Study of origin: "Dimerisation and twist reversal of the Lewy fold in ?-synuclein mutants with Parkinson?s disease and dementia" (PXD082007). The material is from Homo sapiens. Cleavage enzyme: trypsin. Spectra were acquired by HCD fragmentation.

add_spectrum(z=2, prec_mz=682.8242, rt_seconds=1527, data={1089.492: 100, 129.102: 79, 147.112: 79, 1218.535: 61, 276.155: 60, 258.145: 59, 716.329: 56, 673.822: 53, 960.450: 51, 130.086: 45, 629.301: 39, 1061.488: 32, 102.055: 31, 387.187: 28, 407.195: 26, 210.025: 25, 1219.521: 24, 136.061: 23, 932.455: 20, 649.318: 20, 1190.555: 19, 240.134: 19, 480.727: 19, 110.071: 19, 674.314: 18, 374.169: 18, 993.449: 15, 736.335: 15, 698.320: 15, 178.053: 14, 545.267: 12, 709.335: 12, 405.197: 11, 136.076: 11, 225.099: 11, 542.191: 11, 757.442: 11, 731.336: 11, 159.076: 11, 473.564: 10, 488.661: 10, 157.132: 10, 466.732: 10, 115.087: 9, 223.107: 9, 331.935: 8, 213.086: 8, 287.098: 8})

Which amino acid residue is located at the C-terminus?
K (lysine).

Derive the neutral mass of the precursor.
It comes to 1363.634 Da, via (m/z − 1.00728) × 2.

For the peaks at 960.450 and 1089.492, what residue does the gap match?
The residue matching the gap of 129.042 is glutamate (E), residue mass 129.043.

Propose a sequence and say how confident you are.
  ASGRGAESPFEEK | 99%

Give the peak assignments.
102.055  imm(E)
129.102  y(1)-18
130.086  y(1)-17
147.112  y(1)
159.076  b(2)
258.145  y(2)-18
276.155  y(2)
374.169  internal-PFE
387.187  y(3)-18
405.197  y(3)
407.195  b(9)^2+
480.727  b(10)^2+
629.301  b(7)
649.318  y(5)
673.822  p-18^2+
674.314  p-17^2+
698.320  b(8)-18
716.329  b(8)
932.455  a(10)
960.450  b(10)
993.449  y(9)
1089.492  b(11)
1218.535  b(12)